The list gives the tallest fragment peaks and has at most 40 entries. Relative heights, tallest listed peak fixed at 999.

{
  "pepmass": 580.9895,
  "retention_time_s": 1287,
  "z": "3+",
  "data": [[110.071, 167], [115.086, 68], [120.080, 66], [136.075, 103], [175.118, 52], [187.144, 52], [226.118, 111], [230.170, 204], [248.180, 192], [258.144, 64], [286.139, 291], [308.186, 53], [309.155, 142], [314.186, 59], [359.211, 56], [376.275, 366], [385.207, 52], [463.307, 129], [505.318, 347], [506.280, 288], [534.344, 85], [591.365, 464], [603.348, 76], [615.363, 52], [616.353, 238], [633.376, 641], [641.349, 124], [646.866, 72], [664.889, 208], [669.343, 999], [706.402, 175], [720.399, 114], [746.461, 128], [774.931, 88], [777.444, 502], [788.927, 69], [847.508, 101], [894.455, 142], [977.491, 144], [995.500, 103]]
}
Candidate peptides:
1) (tmt)-EFYPQTIQEK(tmt) - 99%
Mods: a TMT 6/10/11-plex tag on the N-terminus and a TMT 6/10/11-plex tag on K10; Molecular formula: C75[13C]8H127N15[15N]2O23; Calculated mass: 1739.9500 Da; Matched intensity: 58%; Observed mass: 1739.947 Da
Ion assignments:
m/z 669.343: b3+
m/z 633.376: y3+
m/z 376.275: y1+
m/z 505.318: y2+
m/z 506.280: b2+
m/z 616.353: y3-NH3+
m/z 230.170: tag ion
m/z 977.491: b6-H2O+
m/z 894.455: b5+
m/z 746.461: y4+
m/z 641.349: a3+
m/z 226.118: internal PQ
m/z 995.500: b6+
m/z 136.075: Imm-Y
m/z 847.508: y5+
m/z 120.080: Imm-F
m/z 359.211: b1+
m/z 308.186: y3-H2O++
m/z 615.363: y3-H2O+

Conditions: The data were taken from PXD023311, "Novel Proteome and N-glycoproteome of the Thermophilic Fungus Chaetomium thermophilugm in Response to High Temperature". Material from Thermochaetoides thermophila was analysed. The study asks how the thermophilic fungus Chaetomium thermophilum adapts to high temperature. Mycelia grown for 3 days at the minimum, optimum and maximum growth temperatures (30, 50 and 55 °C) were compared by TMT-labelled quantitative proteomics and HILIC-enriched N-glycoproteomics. Sample conditions: strain: CGMCC 3.17990; material: mycelium; medium: CCM medium; time: 3 days growth; temperature: 30, 50 and 55 °C mixed in one TMT set; fraction: 16. Cleavage enzyme: trypsin. Acquisition details: instrument Q Exactive Plus, fragmentation HCD.